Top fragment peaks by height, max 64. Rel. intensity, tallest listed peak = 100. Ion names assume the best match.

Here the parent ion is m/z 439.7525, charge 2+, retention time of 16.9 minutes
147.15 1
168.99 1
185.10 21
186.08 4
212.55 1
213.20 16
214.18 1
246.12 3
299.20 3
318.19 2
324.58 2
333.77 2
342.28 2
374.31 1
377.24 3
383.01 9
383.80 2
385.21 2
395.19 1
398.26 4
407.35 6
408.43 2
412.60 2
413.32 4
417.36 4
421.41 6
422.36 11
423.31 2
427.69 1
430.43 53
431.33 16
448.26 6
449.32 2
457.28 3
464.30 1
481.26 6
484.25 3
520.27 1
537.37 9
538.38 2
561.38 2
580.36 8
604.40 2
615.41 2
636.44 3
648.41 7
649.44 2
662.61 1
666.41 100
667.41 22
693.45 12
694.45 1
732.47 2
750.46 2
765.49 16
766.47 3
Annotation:
422.36  y3
537.37  y4
666.41  y5
765.49  y6
213.20  b2
457.28  b4
648.41  y5-H2O
185.10  a2
430.43  prec-H2O^2
423.31  y3+i
538.38  y4+i
667.41  y5+i
766.47  y6+i
First choice: IVEDFKK (low); or LVEDFKK (low)
Leucine and isoleucine cannot be told apart here.
Precursor neutral mass: 877.490 Da

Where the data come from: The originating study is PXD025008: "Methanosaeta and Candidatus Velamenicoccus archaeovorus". Sample details: run type: fraction series; organism: Methanosaeta and Candidatus Velamenicoccus archaeovorus (enrichment culture); material: cells; medium: methanogenic medium with limonene as carbon source; extract: 10 000 S pellet (10kS cells); fraction: gel slice 01. Digest: trypsin. Precursors were fragmented using CID; instrument: LTQ Orbitrap Velos. Fragment tolerance: 0.5 m/z.